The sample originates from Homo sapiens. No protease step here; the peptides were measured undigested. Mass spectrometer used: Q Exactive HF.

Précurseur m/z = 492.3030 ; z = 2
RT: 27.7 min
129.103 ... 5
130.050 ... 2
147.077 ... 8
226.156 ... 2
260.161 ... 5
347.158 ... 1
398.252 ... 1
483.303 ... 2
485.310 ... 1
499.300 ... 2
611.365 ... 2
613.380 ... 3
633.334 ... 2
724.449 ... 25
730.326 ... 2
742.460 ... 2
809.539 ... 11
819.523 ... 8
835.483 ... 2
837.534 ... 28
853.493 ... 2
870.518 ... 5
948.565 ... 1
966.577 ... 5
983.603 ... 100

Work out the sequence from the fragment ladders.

Neutral mass 982.591 Da (precursor m/z 492.3030, 2+).

Reading the y ions from the C-terminus, with water plus a proton (19.018) as the start:
y1 147.077: +128.059 = Q
y2 260.161: +113.084 = L/I
y4 485.310: +225.149 = possibly K + P (order not shown)
y6 742.460: +257.150 = possibly E + K, or R + T (order not shown)
y7 870.518: +128.058 = Q
What is left from the last y ion to MH+: 113.08 = L/I

The b-ion series, read from the N-terminus, with a start of 1.007 (one proton):
b ion 398.252: +397.245 = a gap that this step does not resolve
b ion 499.300: +101.048 = T
b ion 724.449: +225.149 = possibly K + P (order not shown)
b ion 837.534: +113.085 = L/I
Whole peptide (MH+, less water) minus the last b ion: 128.05 = Q

The complement of y 742.460 lies 156.11 from b 398.252: R

Together the steps give LQRT[225.149 Da]LQ, with each open stretch written as its mass. I and L are not distinguished.

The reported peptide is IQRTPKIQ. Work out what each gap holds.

PK accounts for the 225.149 gap (calc. 225.148).
The peptide's calculated mass is 982.592 Da.

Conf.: 99%
Ion assignments: 147.077: y1+, 260.161: y2+, 485.310: y4+, 742.460: y6+, 870.518: y7+, 398.252: b3+, 499.300: b4+, 724.449: b6+, 837.534: b7+, 130.050: y1-NH3+, 853.493: y7-NH3+, 819.523: b7-H2O+, 809.539: a7+, 483.303: parent-H2O++, 983.603: parent+, 226.156: PK internal